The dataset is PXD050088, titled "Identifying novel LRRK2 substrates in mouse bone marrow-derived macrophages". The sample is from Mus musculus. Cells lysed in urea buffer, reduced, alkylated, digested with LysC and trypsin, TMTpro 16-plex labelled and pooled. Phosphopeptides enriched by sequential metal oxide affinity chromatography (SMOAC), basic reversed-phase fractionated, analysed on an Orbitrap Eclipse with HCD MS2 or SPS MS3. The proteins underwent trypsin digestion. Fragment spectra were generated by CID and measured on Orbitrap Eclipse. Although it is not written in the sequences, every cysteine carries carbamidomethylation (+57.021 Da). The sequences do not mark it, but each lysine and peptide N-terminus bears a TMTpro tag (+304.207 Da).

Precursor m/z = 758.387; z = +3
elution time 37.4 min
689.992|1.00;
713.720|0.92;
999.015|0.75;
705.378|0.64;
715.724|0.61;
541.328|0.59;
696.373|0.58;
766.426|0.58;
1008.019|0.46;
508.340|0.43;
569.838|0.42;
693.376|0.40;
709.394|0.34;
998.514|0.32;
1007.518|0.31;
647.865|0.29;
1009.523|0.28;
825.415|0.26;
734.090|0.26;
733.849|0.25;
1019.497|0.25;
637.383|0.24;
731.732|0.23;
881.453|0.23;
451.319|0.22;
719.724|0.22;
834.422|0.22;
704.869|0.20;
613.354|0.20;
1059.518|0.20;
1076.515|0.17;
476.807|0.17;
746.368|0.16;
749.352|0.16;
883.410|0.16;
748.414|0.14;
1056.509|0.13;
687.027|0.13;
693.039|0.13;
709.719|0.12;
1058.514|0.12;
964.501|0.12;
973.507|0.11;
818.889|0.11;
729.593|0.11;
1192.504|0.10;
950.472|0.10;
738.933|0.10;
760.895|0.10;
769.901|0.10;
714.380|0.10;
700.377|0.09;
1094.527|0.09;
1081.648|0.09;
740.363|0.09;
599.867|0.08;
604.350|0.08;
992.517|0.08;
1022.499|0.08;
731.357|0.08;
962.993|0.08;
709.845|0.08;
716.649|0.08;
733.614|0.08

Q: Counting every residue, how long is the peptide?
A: The peptide has 13 residues.

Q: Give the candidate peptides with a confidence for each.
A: KGSAEGSS[+79.9663]DEEGK
Confidence in the match: 0.85
Close rivals: KGSAEGS[+79.9663]SDEEGK, 0.15

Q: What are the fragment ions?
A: 451.319 [y1]; 476.807 [b4^2]; 508.340 [y2]; 541.328 [b5^2]; 569.838 [b6^2]; 604.350 [b7-H2O^2]; 613.354 [b7^2]; 637.383 [y3]; 647.865 [b8-H3PO4^2]; 705.378 [b9-H3PO4^2]; 748.414 [y4-H2O]; 766.426 [y4]; 769.901 [b10-H3PO4^2]; 818.889 [b10^2]; 834.422 [b11-H3PO4^2]; 881.453 [y5]; 883.410 [b11^2]; 950.472 [y6-H3PO4]; 1081.648 [b5]; 1094.527 [y8-H3PO4]; 1192.504 [y8]